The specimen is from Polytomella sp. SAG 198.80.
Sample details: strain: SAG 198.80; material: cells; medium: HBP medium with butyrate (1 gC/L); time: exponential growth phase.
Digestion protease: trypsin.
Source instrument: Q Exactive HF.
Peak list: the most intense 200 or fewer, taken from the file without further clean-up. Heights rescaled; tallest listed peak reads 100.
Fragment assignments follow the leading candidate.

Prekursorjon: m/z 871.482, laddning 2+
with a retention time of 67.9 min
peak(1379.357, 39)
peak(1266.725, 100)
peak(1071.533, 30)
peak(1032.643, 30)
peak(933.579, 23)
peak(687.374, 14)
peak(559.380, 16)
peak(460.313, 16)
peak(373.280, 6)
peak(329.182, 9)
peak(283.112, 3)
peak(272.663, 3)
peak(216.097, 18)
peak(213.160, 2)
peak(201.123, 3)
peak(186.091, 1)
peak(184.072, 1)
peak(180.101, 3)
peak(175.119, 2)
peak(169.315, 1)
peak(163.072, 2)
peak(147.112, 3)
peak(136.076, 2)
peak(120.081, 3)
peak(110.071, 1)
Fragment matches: y1 (147.112), y3 (373.280), y4 (460.313), y5 (559.380), y8 (933.579), y9 (1032.643), b2 (216.097), b3 (329.182), internal SL (201.123), internal LV (213.160), immonium F (120.081), immonium Y (136.076)
Possible identities: {"TNIM[+15.9949]YAVNFLVSLLK": "confident"}
PTMs: oxidation on M4 | Monoisotopic mass: 1740.9484 Da | Backbone bonds with an ion: 8 of 14 | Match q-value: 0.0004 | Order taken from the database: T1-N2, M4-A6, N8-L10